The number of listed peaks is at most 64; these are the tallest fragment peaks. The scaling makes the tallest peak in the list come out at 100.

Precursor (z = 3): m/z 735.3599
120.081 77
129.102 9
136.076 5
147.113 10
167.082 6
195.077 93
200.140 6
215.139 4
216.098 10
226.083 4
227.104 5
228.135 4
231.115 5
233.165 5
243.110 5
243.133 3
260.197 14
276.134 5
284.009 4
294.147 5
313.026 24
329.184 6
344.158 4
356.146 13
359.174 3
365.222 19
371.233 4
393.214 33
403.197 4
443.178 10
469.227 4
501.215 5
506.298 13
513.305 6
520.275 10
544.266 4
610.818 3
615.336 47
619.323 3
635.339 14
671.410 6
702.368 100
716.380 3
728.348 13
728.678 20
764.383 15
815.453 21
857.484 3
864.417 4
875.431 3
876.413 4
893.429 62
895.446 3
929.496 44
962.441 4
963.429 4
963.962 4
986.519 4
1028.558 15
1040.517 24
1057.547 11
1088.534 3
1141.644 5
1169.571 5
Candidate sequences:
* [Acetyl]-QMVVLEEEFQNISPEELK	probable
Molecular formula: C97H154N22O34S | Calculated monoisotopic mass: 2203.0719 Da | Precursor error: -6.3 ppm | Protein match: Glia maturation factor gamma (GMFG, O60234) | Organism: Homo sapiens | Measured neutral mass: 2203.058 Da
Identified fragments:
m/z 120.081: F immonium
m/z 129.102: y1-18
m/z 147.113: y1
m/z 200.140: internal-NI-28
m/z 215.139: internal-LE-28
m/z 227.104: internal-PE
m/z 228.135: internal-NI
m/z 231.115: internal-MV
m/z 243.110: internal-QN
m/z 243.133: internal-LE
m/z 260.197: y2
m/z 276.134: internal-FQ
m/z 356.146: internal-PEE
m/z 371.233: y3-18
m/z 443.178: internal-SPEE
m/z 469.227: internal-PEEL
m/z 520.275: y9-18^2
m/z 615.336: y5
m/z 702.368: y6
m/z 815.453: y7
m/z 929.496: y8
m/z 1057.547: y9

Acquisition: Sample from Homo sapiens. Digestion protease: trypsin. Fragmentation method: HCD.